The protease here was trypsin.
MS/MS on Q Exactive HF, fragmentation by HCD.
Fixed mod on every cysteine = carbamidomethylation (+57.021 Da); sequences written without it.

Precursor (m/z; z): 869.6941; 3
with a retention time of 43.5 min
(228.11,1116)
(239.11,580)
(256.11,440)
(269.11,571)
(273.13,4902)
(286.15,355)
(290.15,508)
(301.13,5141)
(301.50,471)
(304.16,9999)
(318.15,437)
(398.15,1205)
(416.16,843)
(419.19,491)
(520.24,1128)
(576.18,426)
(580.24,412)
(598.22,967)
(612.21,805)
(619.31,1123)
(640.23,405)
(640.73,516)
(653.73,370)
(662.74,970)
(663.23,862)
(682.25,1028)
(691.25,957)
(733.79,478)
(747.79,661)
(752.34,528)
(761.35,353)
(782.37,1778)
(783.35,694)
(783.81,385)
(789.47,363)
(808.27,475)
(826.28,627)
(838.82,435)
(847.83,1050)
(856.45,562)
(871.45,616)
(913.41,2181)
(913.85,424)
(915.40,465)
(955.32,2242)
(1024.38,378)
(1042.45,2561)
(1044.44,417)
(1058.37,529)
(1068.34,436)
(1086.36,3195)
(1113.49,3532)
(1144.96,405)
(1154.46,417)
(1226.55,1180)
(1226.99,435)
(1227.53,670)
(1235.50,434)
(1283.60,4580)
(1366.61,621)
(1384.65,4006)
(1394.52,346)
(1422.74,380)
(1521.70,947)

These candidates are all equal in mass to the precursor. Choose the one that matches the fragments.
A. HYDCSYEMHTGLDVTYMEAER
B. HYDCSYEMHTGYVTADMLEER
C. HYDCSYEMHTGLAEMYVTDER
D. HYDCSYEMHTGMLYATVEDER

Option: C; peptide: HYDCSYEMHTGLAEMYVTDER.

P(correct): 0.99
Matched peaks: 304.16: y2, 419.19: y3, 520.24: y4, 619.31: y5, 782.37: y6, 913.41: y7, 1042.45: y8, 1113.49: y9, 1283.60: y11, 1384.65: y12, 1521.70: y13, 761.35: y13(2+), 1235.50: y20(2+), 301.13: b2, 416.16: b3, 576.18: b4, 826.28: b6, 955.32: b7, 1086.36: b8, 612.21: b9(2+), 662.74: b10(2+), 691.25: b11(2+), 747.79: b12(2+), 847.83: b14(2+), 286.15: y2-H2O, 1144.96: y19-H2O(2+), 1226.99: y20-NH3(2+), 398.15: b3-H2O, 808.27: b6-H2O, 1068.34: b8-H2O, 653.73: b10-H2O(2+), 682.25: b11-H2O(2+), 838.82: b14-H2O(2+), 273.13: a2, 1058.37: a8, 239.11: int(HT), 269.11: int(MH)